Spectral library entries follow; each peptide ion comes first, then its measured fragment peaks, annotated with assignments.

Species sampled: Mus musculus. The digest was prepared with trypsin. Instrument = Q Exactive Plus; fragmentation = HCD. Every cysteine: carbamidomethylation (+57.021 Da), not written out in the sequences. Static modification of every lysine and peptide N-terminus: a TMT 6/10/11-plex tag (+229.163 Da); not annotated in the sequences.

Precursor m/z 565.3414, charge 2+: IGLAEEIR
102.0551(122) "immonium E"
110.0713(26)
112.0870(60) "immonium R-NH3"
115.0866(44)
116.0706(63)
119.0490(42)
120.0806(67)
123.0804(17)
133.0856(58)
133.0970(17)
136.0754(55)
156.1126(53)
157.1078(15) "y1-H2O"
158.0920(195) "y1-NH3"
171.1124(26) "int(GL)"
173.1488(18)
175.1185(662) "y1"
175.1261(22)
176.1590(21)
186.1522(43)
188.1589(44)
190.0526(121)
197.1276(22)
201.0867(81) "int(AE)"
201.1014(22)
201.1231(13)
215.1382(40) "int(EI-CO)"
230.1695(827) "tag ion"
234.2335(19)
234.2443(30)
242.1487(60) "int(GLA)"
243.1333(15) "int(EI)"
245.1802(168)
248.1795(48)
249.1227(45)
253.1646(16)
255.0973(18)
255.1449(18)
256.1479(26)
259.0918(18) "int(EE)"
260.1909(187)
271.1755(167) "y2-NH3"
288.2021(1000) "y2"
308.1598(19)
315.2581(201) "a1"
319.0952(26)
330.1288(43) "int(AEE)"
335.1427(69)
343.2530(209) "b1"
376.2747(66)
382.2068(43)
385.2554(15)
400.2161(16) "y3-NH3"
400.2739(166) "b2"
417.2441(124) "y3"
477.3214(80)
485.3640(73) "a3"
500.2361(16)
513.3584(265) "b3"
542.3417(15)
556.4005(25) "a4"
577.4615(26)
577.5115(50)
584.3951(234) "b4"
617.3231(46) "y5"
664.4084(19)
685.4400(67) "a5"
713.4371(455) "b5"
730.4052(42) "y6"
734.3927(20)
787.4283(255) "y7"
814.4852(138) "a6"
842.4787(474) "b6"
900.5077(105)
955.5229(24)
957.5316(59)
971.5489(139)
972.5469(257)
974.5550(204)
Certainty: 99%